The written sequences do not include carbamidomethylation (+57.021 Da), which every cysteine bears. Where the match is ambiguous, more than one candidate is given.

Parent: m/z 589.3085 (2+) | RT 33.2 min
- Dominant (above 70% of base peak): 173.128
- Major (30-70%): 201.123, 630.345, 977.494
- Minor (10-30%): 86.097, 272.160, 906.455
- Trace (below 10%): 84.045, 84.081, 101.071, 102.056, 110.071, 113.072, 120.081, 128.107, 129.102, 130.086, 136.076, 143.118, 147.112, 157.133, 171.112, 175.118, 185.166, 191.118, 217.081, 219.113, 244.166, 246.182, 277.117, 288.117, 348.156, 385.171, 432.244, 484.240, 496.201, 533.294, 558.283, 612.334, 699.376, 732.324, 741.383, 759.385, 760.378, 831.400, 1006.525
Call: TVAFEPTGEVK
Conf.: almost certain
Other possibilities: -
Modified residues: none
Elemental formula: C53H84N12O18
Explained intensity: 87%
Neutral mass: 1176.602 Da
Residues the ladder does not order: T1-V2, G8-E9
Fragment ions:
| m/z | ion |
|---|---|
| 147.112 | y1 |
| 246.182 | y2 |
| 432.244 | y4 |
| 533.294 | y5 |
| 630.345 | y6 |
| 759.385 | y7 |
| 906.455 | y8 |
| 977.494 | y9 |
| 201.123 | b2 |
| 272.160 | b3 |
| 129.102 | y1-H2O |
| 130.086 | y1-NH3 |
| 612.334 | y6-H2O |
| 741.383 | y7-H2O |
| 173.128 | a2 |
| 244.166 | a3 |
| 143.118 | int(VA-CO) |
| 171.112 | int(VA) |
| 191.118 | int(AF-CO) |
| 219.113 | int(AF) |
| 277.117 | int(FE) |
| 288.117 | int(TGE) |
| 348.156 | int(AFE) |
| 385.171 | int(EPTG) |
| 484.240 | int(PTGEV) |
| 84.045 | imm. E-H2O |
| 84.081 | imm. K-NH3 |
| 102.056 | imm. E |
| 120.081 | imm. F |

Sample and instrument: The sample material stems from Frankia alni. The sample: strain: ACN14a. The protein sample was treated with trypsin for digestion. MS instrument: Q Exactive HF.